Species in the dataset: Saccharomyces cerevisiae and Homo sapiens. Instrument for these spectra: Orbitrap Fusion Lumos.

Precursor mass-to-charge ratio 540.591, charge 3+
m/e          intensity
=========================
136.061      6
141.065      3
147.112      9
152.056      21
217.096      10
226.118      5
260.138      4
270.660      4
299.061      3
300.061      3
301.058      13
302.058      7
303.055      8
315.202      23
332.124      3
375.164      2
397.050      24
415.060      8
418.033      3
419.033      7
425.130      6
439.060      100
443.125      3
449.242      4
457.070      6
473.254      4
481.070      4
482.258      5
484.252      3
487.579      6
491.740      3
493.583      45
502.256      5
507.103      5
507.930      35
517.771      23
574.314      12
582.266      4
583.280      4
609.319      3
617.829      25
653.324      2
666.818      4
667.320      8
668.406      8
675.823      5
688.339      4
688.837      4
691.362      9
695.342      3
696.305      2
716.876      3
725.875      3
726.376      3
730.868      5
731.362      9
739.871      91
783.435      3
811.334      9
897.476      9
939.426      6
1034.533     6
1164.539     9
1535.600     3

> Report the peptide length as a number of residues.
Residues: 14.

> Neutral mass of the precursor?
1618.751 Da, where the mass equals 3 times (m/z − 1.00728).

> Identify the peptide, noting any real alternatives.
AS(ph)FSLHNDKPQPAK
Conf.: firm

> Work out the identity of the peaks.
p-H3PO4+++ = 507.930, y11++ = 617.829, y9++ = 517.771, y3 = 315.202, y10++ = 574.314, y8 = 897.476, y1 = 147.112, y12++ = 691.362, y6 = 668.406, y9 = 1034.533, y8++ = 449.242, b13-H3PO4++ isotope = 688.837, y5++ = 270.660, b13-H3PO4++ = 688.339, y7 = 783.435, y13-H3PO4++ isotope = 726.376, y13-H3PO4++ = 725.875, b9-H3PO4++ = 491.740, b2-H3PO4 = 141.065, y11-NH3++ = 609.319, b4-H3PO4 = 375.164